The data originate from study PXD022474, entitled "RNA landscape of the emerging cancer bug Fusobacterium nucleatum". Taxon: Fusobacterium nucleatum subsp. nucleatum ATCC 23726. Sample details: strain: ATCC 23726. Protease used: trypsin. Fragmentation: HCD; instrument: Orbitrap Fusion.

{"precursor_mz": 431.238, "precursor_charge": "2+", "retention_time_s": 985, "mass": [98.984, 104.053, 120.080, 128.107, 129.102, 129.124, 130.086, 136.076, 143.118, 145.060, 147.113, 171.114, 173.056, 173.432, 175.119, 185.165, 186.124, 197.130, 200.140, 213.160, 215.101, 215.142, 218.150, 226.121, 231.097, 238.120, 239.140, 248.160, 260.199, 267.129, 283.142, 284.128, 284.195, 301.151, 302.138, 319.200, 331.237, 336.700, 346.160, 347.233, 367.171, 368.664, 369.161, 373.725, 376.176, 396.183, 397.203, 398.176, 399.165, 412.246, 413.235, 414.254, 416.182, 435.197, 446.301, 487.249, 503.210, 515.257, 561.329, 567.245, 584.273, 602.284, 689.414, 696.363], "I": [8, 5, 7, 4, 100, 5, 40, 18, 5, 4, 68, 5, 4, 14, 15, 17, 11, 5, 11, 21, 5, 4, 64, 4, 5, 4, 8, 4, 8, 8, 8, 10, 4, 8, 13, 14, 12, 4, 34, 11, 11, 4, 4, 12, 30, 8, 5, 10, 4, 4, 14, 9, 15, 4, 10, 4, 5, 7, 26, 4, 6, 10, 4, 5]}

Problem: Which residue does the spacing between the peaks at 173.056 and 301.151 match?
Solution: Difference 128.095, in line with lysine (K) (residue mass 128.095).

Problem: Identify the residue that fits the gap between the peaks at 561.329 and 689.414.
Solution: That is a gap of 128.085, so it matches lysine (K) (residue mass 128.095).

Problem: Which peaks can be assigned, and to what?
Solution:
y1-H2O 129.102
y1-NH3 130.086
a2 145.060
y1 147.113
b2 173.056
y4-NH3 2+ 215.142
y2 260.199
b3-H2O 283.142
b3-NH3 284.128
b3 301.151
internal-DVS 302.138
y6-NH3 2+ 336.700
y3 347.233
y7 2+ 373.725
b4-H2O 398.176
b4 416.182
y4 446.301
b5 515.257
y5 561.329
b6-H2O 584.273
b6 602.284
y6 689.414

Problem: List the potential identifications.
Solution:
1. DGKDVSIK [confident]

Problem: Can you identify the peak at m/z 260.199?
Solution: Identity of m/z 260.199: y2 - the last 2 residues (IK), charge 1+.

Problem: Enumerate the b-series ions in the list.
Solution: b2, b3, b4, b5 and b6.